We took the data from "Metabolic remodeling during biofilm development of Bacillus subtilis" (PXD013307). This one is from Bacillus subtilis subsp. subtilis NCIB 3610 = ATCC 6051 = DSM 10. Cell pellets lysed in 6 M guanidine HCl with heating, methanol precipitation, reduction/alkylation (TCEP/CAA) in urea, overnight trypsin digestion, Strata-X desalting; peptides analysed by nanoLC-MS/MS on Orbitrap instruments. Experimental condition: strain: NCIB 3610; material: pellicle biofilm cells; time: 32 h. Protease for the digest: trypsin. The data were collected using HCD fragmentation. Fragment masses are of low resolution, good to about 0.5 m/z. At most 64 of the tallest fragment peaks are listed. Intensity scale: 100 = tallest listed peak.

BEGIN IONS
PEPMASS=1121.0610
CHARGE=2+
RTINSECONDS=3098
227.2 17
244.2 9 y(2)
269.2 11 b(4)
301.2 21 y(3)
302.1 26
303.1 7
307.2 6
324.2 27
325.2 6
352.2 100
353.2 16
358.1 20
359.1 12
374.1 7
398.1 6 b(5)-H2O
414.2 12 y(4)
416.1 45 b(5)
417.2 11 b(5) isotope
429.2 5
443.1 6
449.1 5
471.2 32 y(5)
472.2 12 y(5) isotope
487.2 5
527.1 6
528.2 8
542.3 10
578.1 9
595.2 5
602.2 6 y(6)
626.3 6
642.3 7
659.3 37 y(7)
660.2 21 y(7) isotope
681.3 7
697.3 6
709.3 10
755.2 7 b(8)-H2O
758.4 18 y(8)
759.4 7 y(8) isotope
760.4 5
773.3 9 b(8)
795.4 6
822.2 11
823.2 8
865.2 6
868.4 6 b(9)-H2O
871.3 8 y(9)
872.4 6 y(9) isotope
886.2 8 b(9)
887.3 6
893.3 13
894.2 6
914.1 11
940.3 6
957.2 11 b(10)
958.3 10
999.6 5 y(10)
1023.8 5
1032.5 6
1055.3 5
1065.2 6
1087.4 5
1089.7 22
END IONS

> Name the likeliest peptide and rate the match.
GGPGM[Oxidation]PEMLAPTSQIVGMGLGPK
Match confidence: 95%
Runners-up: none in contention